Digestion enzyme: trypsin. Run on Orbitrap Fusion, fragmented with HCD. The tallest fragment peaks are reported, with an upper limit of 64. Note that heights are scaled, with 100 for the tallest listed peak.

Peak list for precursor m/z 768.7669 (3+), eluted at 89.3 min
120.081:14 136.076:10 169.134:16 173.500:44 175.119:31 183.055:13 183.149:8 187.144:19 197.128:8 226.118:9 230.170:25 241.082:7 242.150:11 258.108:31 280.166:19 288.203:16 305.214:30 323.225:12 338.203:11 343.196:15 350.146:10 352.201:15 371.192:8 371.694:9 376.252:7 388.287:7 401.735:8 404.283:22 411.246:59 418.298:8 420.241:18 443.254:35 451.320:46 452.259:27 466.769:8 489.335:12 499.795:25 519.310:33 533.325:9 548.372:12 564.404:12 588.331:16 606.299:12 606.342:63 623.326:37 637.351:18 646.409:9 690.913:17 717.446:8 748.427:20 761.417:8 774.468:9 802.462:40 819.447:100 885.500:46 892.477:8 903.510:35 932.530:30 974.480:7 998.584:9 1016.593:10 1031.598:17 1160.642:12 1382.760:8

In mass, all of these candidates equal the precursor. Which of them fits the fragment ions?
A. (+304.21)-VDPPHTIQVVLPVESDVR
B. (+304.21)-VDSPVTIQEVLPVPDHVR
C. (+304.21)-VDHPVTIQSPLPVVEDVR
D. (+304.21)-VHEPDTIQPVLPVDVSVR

B, i.e. (+304.21)-VDSPVTIQEVLPVPDHVR. The matched b and y ions number 3 for A, 14 for B, 3 for C and 2 for D.

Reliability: 99%
What each peak is:
mz,ion
175.12,y1
411.25,y3
623.33,y5
819.45,y7
932.53,y8
466.77,y8^2+
1031.60,y9
1160.64,y10
404.28,b1
519.31,b2
606.34,b3
802.46,b5
903.51,b6
1016.59,b7
606.30,y5-NH3
588.33,b3-H2O
885.50,b6-H2O
998.58,b7-H2O
774.47,a5
169.13,internal PV-CO
197.13,internal PV
242.15,internal IQ
258.11,internal QE
343.20,internal TIQ
350.15,internal PDH
371.19,internal IQE
305.21,intact tag